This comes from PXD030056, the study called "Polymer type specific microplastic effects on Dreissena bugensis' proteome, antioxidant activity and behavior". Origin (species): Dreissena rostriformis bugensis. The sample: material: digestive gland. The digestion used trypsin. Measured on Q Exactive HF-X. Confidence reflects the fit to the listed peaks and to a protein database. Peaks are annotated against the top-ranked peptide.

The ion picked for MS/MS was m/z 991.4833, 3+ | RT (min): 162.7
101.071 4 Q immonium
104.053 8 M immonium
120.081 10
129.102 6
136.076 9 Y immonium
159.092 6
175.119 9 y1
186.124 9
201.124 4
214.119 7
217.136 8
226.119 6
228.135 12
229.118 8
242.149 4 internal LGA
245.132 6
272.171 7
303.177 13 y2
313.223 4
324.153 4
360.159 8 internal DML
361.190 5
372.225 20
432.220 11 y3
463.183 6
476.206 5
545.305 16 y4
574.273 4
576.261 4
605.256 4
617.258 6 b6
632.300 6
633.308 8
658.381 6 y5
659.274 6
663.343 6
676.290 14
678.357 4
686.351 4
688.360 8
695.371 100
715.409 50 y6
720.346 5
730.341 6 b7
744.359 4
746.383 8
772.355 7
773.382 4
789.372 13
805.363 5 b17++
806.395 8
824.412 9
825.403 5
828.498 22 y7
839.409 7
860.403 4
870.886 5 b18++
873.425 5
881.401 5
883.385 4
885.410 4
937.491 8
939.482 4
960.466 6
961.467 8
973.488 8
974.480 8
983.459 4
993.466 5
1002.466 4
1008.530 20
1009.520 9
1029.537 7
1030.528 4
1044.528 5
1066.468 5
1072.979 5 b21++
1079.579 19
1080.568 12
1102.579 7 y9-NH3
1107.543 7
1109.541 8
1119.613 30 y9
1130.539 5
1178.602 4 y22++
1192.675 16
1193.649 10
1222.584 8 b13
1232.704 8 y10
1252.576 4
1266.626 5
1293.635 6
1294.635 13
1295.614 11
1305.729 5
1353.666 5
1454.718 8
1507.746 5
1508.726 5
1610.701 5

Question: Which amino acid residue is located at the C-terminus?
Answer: Arginine, written R.

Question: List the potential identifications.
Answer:
#1 AAIDDMLGAAHGVTDGNMIQYLGIIEQR: fairly high

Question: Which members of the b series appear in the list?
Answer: b6, b7, b13, b17, b18 and b21.

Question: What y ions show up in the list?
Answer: y1, y2, y3, y4, y5, y6, y7, y9, y10 and y22.

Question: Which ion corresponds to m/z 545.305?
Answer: m/z 545.305 represents y4, namely the last 4 residues (IEQR), charge 1+.